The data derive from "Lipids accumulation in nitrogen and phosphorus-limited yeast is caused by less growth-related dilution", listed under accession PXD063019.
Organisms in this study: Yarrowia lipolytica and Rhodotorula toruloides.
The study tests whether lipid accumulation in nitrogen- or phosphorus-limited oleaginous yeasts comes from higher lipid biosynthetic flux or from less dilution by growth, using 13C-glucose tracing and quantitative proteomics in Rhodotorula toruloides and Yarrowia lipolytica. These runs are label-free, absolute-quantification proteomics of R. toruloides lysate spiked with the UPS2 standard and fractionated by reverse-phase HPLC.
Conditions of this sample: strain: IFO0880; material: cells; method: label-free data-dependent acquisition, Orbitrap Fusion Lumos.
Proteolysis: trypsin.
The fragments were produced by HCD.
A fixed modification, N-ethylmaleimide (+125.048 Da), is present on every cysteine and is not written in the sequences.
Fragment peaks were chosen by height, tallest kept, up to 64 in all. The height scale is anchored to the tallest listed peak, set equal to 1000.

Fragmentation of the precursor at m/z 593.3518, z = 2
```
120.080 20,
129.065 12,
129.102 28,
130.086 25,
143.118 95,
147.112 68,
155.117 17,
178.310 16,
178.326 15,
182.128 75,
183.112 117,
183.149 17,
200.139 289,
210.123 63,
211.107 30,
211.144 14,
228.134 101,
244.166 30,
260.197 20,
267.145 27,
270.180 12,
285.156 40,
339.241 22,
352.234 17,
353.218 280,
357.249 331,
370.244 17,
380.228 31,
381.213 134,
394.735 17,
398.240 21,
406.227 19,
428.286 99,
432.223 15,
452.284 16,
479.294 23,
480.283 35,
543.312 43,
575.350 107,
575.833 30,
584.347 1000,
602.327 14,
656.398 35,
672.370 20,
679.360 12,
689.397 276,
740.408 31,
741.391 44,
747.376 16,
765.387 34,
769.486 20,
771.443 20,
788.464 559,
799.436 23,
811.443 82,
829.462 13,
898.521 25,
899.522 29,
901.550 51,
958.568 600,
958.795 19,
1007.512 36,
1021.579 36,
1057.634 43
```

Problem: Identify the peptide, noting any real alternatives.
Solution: QVGIVNFAPLK (0.99)

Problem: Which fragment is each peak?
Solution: 584.347 (precursor-18^2+), 958.568 (y9), 788.464 (y7), 357.249 (y3), 200.139 (a2), 689.397 (y6), 381.213 (b4-17), 575.350 (y5), 228.134 (b2), 428.286 (y4), 811.443 (b8-18), 147.112 (y1), 210.123 (b2-18), 901.550 (y8), 741.391 (b7-17), 1057.634 (y10), 285.156 (b3), 1021.579 (b10-18), 480.283 (b5-17), 740.408 (b7-18), 380.228 (b4-18), 211.107 (b2-17), 129.102 (y1-18), 267.145 (b3-18), 130.086 (y1-17), 479.294 (b5-18), 339.241 (y3-18), 398.240 (b4), 771.443 (y7-17), 260.197 (y2), 672.370 (y6-17), 120.080 (F immonium), 370.244 (a4), 183.149 (internal PL-28), 394.735 (y7^2+), 432.223 (internal VNFA), 211.144 (internal PL), 829.462 (b8), 270.180 (internal VGI)

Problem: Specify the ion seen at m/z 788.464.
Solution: m/z 788.464 = y7; the last 7 residues (VNFAPLK), charge 1+.

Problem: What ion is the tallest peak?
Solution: Ion precursor-18^2+ is the peak at m/z 584.347: the whole peptide after loss of water.